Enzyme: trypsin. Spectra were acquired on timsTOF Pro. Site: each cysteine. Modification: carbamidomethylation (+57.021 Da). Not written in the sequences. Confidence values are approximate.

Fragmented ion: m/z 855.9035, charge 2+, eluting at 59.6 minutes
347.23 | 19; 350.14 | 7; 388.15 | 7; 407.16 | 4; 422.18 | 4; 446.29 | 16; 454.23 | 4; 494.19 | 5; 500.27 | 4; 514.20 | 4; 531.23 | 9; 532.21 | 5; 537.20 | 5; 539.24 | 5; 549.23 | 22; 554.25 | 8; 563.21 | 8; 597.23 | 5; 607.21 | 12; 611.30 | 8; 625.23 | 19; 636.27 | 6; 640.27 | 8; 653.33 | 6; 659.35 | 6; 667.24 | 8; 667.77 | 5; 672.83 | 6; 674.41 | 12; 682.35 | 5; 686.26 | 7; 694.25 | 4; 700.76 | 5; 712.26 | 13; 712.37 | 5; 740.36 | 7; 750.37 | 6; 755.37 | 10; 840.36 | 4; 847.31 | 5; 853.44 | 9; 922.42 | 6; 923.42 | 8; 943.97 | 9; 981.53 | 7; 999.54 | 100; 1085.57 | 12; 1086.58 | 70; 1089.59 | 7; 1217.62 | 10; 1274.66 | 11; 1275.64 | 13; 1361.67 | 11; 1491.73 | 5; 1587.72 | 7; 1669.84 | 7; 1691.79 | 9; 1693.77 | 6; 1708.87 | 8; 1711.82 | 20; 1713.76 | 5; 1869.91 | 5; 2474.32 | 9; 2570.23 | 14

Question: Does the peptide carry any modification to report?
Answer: None to report.

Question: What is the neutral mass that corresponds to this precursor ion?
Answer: Evaluating 2 × (m/z − 1.00728) gives 1709.792 Da.

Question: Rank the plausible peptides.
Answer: SDFSGMSPNNDLVLSK
Match confidence: 99%

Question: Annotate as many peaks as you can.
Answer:
ion	m/z
y3	347.23
y4	446.29
y6	674.41
y9	999.54
y9(2+)	500.27
y10	1086.58
y11	1217.62
y13	1361.67
b3	350.14
b5	494.19
b6	625.23
b7	712.26
y9-H2O	981.53
y13-NH3(2+)	672.83
y14-NH3	1491.73
b6-H2O	607.21
b7-H2O	694.25

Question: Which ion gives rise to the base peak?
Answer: That's y9 at m/z 999.54, in other words the last 9 residues (PNNDLVLSK), charge 1+.

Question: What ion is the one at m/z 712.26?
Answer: Assignment for m/z 712.26: b7, i.e. the first 7 residues (SDFSGMS), charge 1+.

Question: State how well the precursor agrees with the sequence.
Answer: The expected m/z is 855.9038, making the error -0.4 ppm.